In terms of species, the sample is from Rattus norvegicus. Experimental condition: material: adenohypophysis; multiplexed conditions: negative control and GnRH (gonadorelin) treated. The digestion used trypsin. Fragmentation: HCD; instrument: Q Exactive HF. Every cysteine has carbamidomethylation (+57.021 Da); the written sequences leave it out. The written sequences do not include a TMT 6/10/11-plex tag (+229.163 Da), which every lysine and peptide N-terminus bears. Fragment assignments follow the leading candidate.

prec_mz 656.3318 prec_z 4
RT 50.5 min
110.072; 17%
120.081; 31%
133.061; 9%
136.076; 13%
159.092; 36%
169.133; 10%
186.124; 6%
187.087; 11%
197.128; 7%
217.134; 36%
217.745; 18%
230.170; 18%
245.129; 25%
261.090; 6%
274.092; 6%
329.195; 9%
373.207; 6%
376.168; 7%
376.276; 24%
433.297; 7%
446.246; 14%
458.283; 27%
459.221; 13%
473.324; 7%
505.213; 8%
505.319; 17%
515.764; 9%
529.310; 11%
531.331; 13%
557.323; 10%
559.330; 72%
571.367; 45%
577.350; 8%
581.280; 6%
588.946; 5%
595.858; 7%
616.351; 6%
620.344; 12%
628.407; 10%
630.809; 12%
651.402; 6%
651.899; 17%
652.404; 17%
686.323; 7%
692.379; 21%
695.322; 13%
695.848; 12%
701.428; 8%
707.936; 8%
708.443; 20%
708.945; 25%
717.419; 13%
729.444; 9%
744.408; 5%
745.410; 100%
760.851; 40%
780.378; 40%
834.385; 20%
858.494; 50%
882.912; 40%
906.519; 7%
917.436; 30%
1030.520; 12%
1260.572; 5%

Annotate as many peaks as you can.
110.07 = immonium H, 120.08 = immonium F, 159.09 = immonium W, 217.13 = PF-CO internal, 230.17 = tag ion, 245.13 = PF internal, 261.09 = ME internal, 376.17 = PFM internal, 376.28 = y1+, 446.25 = b2+, 459.22 = y5++, 505.21 = PFME internal, 505.32 = y2+, 515.76 = y6++, 531.33 = a3+, 559.33 = b3+, 588.95 = y12+++, 620.34 = y3+, 630.81 = y8++, 686.32 = y9-H2O++, 717.42 = a4+, 745.41 = b4+, 760.85 = y10++, 780.38 = y4+, 834.39 = y11++, 858.49 = b5+, 882.91 = y12++, 917.44 = y5+, 1030.52 = y6+

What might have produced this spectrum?
ESIWLPFMETELHCDEK
Estimated confidence: 99%
Could also be: -

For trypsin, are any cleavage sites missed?
None present.

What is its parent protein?
Serine hydrolase RBBP9 (Rbbp9, O88350), residues 52 to 68.

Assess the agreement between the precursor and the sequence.
Error in ppm: +2.6 (calculated m/z 656.3301).

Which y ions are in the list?
y1, y2, y3, y4, y5, y6, y8, y10, y11 and y12.